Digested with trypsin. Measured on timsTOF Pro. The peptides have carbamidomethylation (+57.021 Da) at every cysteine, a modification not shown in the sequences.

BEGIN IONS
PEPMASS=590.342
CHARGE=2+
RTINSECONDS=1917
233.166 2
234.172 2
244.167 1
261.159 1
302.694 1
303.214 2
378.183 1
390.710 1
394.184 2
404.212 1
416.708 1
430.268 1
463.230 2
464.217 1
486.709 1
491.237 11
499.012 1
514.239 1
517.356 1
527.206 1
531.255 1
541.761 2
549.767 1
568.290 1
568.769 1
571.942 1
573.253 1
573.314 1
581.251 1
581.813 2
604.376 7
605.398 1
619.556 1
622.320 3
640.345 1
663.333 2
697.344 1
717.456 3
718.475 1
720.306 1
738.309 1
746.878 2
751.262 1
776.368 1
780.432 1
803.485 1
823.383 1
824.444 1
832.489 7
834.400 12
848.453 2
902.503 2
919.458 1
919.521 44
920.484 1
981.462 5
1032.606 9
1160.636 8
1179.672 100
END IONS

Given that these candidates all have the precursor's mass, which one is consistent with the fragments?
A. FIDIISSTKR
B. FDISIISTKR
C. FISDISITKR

The answer is FISDISITKR, option C. Matched b and y ions per candidate: 4 for A, 5 for B and 9 for C.

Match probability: 99%
Peak labels: 233.166 a(2)+, 261.159 b(2)+, 302.694 y(5)++, 303.214 y(2)+, 430.268 SITK internal, 604.376 y(5)+, 663.333 b(6)+, 717.456 y(6)+, 832.489 y(7)+, 902.503 y(8)-NH3+, 919.521 y(8)+, 1032.606 y(9)+, 1179.672 parent+